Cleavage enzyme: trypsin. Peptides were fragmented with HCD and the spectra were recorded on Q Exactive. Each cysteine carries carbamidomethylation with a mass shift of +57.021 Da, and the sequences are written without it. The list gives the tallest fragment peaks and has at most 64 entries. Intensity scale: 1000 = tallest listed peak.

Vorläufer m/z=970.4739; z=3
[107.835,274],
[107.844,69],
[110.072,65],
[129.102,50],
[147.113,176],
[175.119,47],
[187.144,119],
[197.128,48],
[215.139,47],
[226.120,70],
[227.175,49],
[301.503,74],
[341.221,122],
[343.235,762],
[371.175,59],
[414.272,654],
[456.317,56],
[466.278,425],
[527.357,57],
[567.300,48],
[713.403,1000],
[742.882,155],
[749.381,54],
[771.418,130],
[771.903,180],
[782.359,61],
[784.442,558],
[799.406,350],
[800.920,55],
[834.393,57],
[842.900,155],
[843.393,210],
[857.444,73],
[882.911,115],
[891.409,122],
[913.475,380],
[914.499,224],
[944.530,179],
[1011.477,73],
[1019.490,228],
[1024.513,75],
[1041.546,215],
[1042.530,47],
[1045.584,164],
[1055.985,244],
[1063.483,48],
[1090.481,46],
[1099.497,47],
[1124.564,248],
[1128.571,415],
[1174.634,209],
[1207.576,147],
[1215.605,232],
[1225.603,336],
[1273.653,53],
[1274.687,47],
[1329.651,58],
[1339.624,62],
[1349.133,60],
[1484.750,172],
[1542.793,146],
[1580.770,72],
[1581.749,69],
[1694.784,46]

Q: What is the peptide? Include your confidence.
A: LTNGLYHPPMTPSGNNSSQEAPCLPVK
Estimated confidence: 0.90

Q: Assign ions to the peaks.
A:
110.072 imm H
129.102 y1-H2O
147.113 y1
187.144 a2
197.128 b2-H2O
215.139 b2
343.235 y3
371.175 int. PCL
456.317 y4
567.300 int. PCLPV
713.403 y6
771.418 a7
782.359 b15-NH3++
784.442 y7
799.406 b7
834.393 y16-NH3++
842.900 y16++
882.911 b17-NH3++
891.409 b17++
913.475 y8
1024.513 y9-NH3
1041.546 y9
1055.985 y20++
1063.483 b20++
1090.481 b21-NH3++
1124.564 b10
1128.571 y10
1207.576 b11-H2O
1215.605 y11
1225.603 b11
1329.651 y12
1339.624 y25-NH3++
1580.770 b15
1694.784 b16

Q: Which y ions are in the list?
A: y1, y3, y4, y6, y7, y8, y9, y10, y11, y12, y16 and y20.